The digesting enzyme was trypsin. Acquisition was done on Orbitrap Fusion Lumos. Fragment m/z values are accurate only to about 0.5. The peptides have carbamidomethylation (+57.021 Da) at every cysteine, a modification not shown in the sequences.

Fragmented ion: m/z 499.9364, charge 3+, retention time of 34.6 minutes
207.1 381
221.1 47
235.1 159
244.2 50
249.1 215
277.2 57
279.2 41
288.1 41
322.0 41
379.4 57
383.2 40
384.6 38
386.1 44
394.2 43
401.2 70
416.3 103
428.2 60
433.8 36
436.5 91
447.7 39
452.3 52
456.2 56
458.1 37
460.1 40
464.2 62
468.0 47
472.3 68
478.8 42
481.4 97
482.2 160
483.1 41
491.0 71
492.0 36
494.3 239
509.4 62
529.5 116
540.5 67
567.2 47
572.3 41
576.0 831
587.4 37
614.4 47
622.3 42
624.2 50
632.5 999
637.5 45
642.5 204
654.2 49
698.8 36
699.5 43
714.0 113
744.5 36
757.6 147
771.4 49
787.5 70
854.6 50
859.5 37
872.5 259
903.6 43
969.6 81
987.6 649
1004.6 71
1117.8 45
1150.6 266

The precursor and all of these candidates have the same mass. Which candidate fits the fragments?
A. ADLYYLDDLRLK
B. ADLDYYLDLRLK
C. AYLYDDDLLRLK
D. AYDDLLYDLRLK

C, sequence AYLYDDDLLRLK. Series b and y, matched ions: 7 for A, 7 for B, 16 for C and 7 for D.

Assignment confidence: 0.99
Peak labels: y3 = 416.3, y4 = 529.5, y5 = 642.5, y6 = 757.6, y6^2+ = 379.4, y7 = 872.5, y7^2+ = 436.5, y8 = 987.6, y9 = 1150.6, y9^2+ = 576.0, y10^2+ = 632.5, y11^2+ = 714.0, b2 = 235.1, a2 = 207.1, b8 or y8-H2O = 969.6